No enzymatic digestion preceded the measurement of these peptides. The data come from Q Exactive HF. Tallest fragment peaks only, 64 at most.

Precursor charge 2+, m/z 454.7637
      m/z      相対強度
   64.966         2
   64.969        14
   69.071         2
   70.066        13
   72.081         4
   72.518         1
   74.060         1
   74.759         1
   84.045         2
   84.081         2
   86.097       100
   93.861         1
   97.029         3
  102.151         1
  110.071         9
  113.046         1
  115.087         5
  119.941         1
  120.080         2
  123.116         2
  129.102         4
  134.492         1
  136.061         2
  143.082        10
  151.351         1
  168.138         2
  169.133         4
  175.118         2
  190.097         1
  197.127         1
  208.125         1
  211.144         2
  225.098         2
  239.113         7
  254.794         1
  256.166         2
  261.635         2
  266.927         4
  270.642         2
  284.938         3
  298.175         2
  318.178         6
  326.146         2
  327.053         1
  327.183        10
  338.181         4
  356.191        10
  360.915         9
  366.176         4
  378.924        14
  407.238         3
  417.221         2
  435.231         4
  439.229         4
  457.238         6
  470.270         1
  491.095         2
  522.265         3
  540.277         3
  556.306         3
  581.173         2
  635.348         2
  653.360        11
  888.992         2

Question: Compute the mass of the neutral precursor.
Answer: It comes to 907.513 Da, via (m/z − 1.00728) × 2.

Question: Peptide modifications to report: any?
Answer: Nope.

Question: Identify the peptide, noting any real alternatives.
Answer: AAIPVTHSL
Probability: 99%

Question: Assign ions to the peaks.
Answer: 86.097 L/I immonium, 70.066 P immonium, 653.360 y6, 327.183 y6^2, 356.191 y3, 143.082 b2, 110.071 H immonium, 239.113 int. TH, 457.238 y4, 318.178 y6-H2O^2, 115.087 a2, 72.081 V immonium, 169.133 int. PV-CO, 338.181 y3-H2O, 435.231 int. PVTH, 439.229 y4-H2O, 556.306 y5, 522.265 int. PVTHS, 225.098 int. HS, 326.146 int. THS, 298.175 int. PVT, 635.348 y6-H2O, 211.144 int. IP, 256.166 b3, 197.127 int. PV, 74.060 T immonium

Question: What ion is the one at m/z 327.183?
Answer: m/z 327.183 represents y6^2, namely the last 6 residues (PVTHSL), charge 2+.